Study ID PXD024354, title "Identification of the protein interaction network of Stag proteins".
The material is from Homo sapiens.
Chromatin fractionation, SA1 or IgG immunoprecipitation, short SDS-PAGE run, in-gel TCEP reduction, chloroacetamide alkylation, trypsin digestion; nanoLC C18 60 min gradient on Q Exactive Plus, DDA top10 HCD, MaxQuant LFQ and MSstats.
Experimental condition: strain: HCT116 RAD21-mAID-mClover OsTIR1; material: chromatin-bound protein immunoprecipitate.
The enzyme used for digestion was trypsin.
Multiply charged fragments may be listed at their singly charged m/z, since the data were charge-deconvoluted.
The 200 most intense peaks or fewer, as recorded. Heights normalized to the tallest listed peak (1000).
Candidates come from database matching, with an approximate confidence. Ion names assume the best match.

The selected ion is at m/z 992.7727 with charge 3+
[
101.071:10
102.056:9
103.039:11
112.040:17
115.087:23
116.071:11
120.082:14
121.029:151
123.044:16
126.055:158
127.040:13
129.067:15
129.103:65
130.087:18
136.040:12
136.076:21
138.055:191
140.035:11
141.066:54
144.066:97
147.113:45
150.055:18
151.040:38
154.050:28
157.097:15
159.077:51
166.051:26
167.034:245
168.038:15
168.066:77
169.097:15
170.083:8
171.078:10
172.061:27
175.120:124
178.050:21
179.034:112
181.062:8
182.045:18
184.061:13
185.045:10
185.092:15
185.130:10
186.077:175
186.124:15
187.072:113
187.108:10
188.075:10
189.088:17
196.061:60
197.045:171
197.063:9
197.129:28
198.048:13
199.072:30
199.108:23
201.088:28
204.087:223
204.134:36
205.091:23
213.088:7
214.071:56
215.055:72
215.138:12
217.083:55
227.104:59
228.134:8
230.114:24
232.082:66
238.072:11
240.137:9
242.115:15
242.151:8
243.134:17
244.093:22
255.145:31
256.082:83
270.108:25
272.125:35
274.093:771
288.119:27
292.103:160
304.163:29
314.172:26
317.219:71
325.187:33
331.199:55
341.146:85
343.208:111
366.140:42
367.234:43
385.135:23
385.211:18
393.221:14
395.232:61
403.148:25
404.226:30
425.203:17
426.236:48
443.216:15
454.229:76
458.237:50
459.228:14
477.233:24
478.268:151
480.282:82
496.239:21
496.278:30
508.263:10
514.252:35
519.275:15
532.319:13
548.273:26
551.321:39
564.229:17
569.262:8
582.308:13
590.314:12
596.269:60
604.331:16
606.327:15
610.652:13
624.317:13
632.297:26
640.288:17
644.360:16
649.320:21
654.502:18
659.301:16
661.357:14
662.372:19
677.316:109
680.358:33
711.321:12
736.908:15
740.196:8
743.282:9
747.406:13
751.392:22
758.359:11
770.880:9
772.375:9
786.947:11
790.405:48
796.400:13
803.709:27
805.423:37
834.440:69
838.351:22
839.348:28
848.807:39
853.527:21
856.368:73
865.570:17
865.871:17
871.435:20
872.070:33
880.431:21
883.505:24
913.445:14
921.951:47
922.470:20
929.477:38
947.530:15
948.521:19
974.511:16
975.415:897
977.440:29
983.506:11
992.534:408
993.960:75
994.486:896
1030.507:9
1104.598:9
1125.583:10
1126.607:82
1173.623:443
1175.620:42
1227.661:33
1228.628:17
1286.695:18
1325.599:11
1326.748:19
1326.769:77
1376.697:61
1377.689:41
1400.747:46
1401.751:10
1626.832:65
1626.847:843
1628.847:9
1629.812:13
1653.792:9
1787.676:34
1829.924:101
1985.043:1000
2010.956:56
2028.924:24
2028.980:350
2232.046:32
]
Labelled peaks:
101.071 → immonium Q
102.056 → immonium E
138.055 → ox HexNAc fragment
144.066 → ox HexNAc fragment
159.077 → a2
168.066 → ox HexNAc-2H2O
175.120 → y1
186.077 → ox HexNAc-H2O
187.072 → b2
188.075 → b2 isotope
204.087 → ox HexNAc
205.091 → ox HexNAc isotope
270.108 → b3-H2O
274.093 → ox NeuAc-H2O
288.119 → b3
292.103 → ox NeuAc
325.187 → internal-NLP
341.146 → internal-PEN
366.140 → ox HexHexNAc
385.135 → b4-H2O
403.148 → b4
404.226 → y3
454.229 → internal-PENL
514.252 → internal-PEISS
805.423 → y14-NH3++
834.440 → y7
838.351 → b8-H2O
839.348 → b8-NH3
856.368 → b8
921.951 → y16++
1173.623 → y10
1400.747 → y12
1401.751 → y12 isotope
1626.847 → y14
2028.980 → Y0
2232.046 → Y1
Leading candidate: ADTDPENLPEISSQKTQR with O-linked sugar of composition HexNAc1Hex1NeuAc2 (+947.323 Da) (unlocalised) (confidence 0.90)
Neutral mass: 2975.296 Da